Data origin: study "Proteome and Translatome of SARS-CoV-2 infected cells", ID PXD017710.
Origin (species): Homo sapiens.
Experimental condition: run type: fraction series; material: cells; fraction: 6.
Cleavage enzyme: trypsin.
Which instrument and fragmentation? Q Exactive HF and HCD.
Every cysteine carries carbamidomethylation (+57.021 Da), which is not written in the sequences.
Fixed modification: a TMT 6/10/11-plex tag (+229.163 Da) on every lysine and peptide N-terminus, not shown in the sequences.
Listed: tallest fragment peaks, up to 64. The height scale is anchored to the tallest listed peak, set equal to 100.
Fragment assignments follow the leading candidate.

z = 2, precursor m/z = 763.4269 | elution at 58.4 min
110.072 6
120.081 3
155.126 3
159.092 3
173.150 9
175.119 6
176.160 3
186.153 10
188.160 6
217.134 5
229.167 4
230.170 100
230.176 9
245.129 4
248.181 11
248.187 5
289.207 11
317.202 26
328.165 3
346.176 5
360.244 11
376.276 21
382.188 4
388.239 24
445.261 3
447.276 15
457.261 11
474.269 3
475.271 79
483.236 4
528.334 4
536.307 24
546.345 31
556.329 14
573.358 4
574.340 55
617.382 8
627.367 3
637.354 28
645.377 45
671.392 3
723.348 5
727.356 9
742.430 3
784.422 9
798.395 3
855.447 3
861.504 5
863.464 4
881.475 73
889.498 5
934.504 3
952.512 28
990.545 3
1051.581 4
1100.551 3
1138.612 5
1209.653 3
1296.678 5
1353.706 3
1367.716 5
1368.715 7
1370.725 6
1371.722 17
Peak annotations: 120.081 immonium F, 217.134 int PF-CO, 230.170 tag ion, 245.129 int PF, 289.207 a1, 317.202 b1, 328.165 int PFT-H2O, 346.176 int PFT, 360.244 a2, 376.276 y1, 388.239 b2, 447.276 a3, 457.261 b3-H2O, 475.271 b3, 536.307 y2, 546.345 a4, 556.329 b4-H2O, 574.340 b4, 617.382 a5, 627.367 b5-H2O, 637.354 y3, 645.377 b5, 742.430 b6, 784.422 y4, 861.504 a7, 863.464 y5-H2O, 881.475 y5, 889.498 b7, 934.504 y6-H2O, 952.512 y6, 990.545 b8, 1051.581 y7, 1138.612 y8, 1209.653 y9
Shortlist:
#1 SASVAPFTCK (prob. 0.99)
Mods: only the fixed ones | Protein: Nuclear pore complex protein Nup153 (NUP153, P49790) | Protein positions: 1057-1066 | Species: Homo sapiens